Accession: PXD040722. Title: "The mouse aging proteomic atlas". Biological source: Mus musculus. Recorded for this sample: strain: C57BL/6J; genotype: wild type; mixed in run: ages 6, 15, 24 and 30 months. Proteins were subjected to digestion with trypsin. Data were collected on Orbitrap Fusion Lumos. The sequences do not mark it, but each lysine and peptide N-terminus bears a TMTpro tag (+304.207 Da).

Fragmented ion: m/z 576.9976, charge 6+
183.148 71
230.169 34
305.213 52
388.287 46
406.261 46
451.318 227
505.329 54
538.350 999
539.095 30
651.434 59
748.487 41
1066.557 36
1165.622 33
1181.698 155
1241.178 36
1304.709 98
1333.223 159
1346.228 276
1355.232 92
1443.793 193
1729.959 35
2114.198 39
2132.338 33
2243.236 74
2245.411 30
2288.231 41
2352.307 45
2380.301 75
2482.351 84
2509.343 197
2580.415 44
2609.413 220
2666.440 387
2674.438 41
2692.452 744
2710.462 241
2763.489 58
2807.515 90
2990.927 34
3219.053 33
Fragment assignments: 538.350 y(2) | 2692.452 b(15)-NH3 | 1346.228 b(15)-H2O^2 | 451.318 y(1) | 2509.343 b(13) | 1443.793 b(7) | 1181.698 b(5) | 1304.709 b(14)^2 | 1355.232 b(15)^2 | 2380.301 b(12) | 2243.236 b(11) | 651.434 y(3) | 505.329 b(2) | 305.213 cleaved tag | 406.261 b(1) | 2352.307 a(12) | 748.487 y(4) | 2114.198 b(10)
Suggested sequence: TVEKDFDTHKEHEVTPISK
Reliability: near certain
Modified residues: only the fixed ones
Molecular formula: C130[13C]28H254N30[15N]8O46
Monoisotopic mass: 3455.9407 Da
Precursor error: +0.4 ppm
Intensity explained: 66%
From protein: Fibronectin type III and SPRY domain-containing protein 2 (Fsd2, Q8BZ52)
Organism: Mus musculus
Order not shown by the fragments: E3-D5, F6-D7, T8-K10